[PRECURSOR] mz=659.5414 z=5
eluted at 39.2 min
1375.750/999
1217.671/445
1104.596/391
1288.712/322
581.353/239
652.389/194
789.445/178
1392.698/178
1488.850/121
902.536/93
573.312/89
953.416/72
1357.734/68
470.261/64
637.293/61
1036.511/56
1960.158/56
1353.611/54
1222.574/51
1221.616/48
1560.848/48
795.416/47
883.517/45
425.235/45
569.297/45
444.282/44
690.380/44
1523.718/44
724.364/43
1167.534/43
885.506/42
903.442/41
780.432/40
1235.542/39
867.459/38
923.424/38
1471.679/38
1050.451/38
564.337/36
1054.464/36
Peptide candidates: {"VADALTNAVAHVDDMPNALSALSDLHAHK(fo)LR": "40%", "other": "60%"}
Measured neutral mass: 3292.671 Da
Interpreted peaks:
1375.750/999 y12
1217.671/445 y10
1104.596/391 y9
1288.712/322 y11
581.353/239 y4
652.389/194 y5
789.445/178 y6
1392.698/178 b14
1488.850/121 y13
902.536/93 y7
573.312/89 b12-17^2+
953.416/72 ?
1357.734/68 y12-18
470.261/64 b5
637.293/61 ?
1036.511/56 ?
1960.158/56 ?
1353.611/54 ?
1222.574/51 ?
1221.616/48 ?
1560.848/48 ?
795.416/47 ?
883.517/45 ?
425.235/45 ?
569.297/45 ?
444.282/44 ?
690.380/44 ?
1523.718/44 b15
724.364/43 ?
1167.534/43 ?
885.506/42 y7-17
903.442/41 b18^2+
780.432/40 y14^2+
1235.542/39 ?
867.459/38 ?
923.424/38 ?
1471.679/38 ?
1050.451/38 ?
564.337/36 ?
1054.464/36 ?

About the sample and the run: This one is from Homo sapiens. Digestion of the proteins employed trypsin. Tandem mass spectra were obtained on maXis.